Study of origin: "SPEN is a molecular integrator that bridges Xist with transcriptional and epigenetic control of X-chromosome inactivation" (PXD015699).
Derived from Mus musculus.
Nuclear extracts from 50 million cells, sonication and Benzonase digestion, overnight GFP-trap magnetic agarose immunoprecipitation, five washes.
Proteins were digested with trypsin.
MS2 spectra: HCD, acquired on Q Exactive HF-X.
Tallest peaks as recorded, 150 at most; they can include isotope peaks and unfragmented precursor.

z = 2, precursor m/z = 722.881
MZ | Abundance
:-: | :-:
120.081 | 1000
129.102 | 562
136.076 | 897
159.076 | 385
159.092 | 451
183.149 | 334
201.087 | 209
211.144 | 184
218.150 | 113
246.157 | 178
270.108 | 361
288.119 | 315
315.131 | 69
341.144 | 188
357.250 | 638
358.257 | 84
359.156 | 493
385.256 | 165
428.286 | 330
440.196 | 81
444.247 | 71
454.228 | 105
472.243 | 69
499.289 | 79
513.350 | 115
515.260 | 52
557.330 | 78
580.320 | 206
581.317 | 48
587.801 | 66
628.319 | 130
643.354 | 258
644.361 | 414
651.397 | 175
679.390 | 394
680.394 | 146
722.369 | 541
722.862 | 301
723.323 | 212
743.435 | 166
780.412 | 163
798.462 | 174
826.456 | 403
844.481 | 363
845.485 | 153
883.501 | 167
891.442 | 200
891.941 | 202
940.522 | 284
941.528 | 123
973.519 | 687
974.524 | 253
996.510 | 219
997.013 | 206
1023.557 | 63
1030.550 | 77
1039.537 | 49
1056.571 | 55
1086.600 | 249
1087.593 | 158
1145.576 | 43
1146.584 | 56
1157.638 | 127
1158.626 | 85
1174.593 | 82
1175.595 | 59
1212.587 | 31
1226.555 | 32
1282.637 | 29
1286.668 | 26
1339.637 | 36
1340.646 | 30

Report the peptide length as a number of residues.
Number of residues: 14.

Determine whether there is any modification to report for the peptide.
No, none.

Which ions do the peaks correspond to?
[(357.250, "y(3) +PLK"), (428.286, "y(4) +A"), (557.330, "y(5) +E"), (644.361, "y(6) +S"), (743.435, "y(7) +V"), (844.481, "y(8) +T"), (973.519, "y(9) +E"), (1086.600, "y(10) +I"), (1157.638, "y(11) +A"), (159.076, "b(2) +GT"), (288.119, "b(3) +E"), (359.156, "b(4) +A"), (472.243, "b(5) +I"), (129.102, "y(1)-H2O"), (270.108, "b(3)-H2O"), (341.144, "b(4)-H2O"), (454.228, "b(5)-H2O"), (444.247, "a(5)"), (183.149, "int. PL-CO"), (201.087, "int. EA"), (211.144, "int. PL"), (845.485, "y(8) M+1"), (974.524, "y(9) M+1")]

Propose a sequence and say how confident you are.
* GTEAIETVSEAPLK, probability 0.99

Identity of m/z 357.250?
mz=357.250; ion=y(3); description=the last 3 residues (PLK), charge 1+

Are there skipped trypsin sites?
There are none.

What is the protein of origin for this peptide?
Nuclear receptor corepressor 2 (Ncor2, Q9WU42), residues 879 to 892.